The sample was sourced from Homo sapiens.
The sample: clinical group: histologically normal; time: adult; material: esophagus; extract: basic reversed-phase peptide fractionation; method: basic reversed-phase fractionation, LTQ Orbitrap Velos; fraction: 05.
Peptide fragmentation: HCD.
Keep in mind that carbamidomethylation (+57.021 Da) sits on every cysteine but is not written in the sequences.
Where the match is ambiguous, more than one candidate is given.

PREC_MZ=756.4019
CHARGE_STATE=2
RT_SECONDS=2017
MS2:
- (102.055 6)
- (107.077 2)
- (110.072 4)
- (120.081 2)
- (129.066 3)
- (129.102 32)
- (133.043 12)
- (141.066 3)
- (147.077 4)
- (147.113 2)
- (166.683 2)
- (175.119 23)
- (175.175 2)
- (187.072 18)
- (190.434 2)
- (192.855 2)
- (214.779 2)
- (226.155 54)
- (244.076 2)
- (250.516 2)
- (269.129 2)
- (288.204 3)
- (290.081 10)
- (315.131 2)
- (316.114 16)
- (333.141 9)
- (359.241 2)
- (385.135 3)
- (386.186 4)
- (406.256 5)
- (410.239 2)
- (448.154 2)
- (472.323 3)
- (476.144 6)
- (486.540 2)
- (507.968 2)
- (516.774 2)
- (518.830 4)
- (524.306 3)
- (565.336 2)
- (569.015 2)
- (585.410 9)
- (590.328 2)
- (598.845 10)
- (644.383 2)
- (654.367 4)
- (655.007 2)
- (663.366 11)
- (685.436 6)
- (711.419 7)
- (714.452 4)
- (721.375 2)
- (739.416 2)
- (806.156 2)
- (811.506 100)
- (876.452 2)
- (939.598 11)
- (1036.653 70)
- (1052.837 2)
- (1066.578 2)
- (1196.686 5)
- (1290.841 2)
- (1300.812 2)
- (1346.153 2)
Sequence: ADECPKPELLAIR [near certain, 99%]
Molecular formula: C65H110N18O21S
Calculated mass: 1510.7814 Da
Error: +5.2 ppm
Intensity explained: 76%
Bond coverage: 11 of 12
Protein: Ran-specific GTPase-activating protein (RANBP1, P43487)
Observed mass: 1510.789 Da
Fragment annotation: E immonium at 102.06; C(cam) immonium at 133.04; y1 at 175.12; b2 at 187.07; internal PK at 226.16; y2 at 288.20; internal EC at 290.08; b3 at 316.11; y3 at 359.24; internal CPK at 386.19; y7++ at 406.26; a4 at 448.15; y4 at 472.32; b4 at 476.14; y9++ at 518.83; internal PELLA at 524.31; internal PKPEL at 565.34; y5 at 585.41; y10-NH3++ at 590.33; y10++ at 598.85; y11-H2O++ at 654.37; y11++ at 663.37; y6 at 714.45; y7 at 811.51; y8 at 939.60; y9 at 1036.65; y10 at 1196.69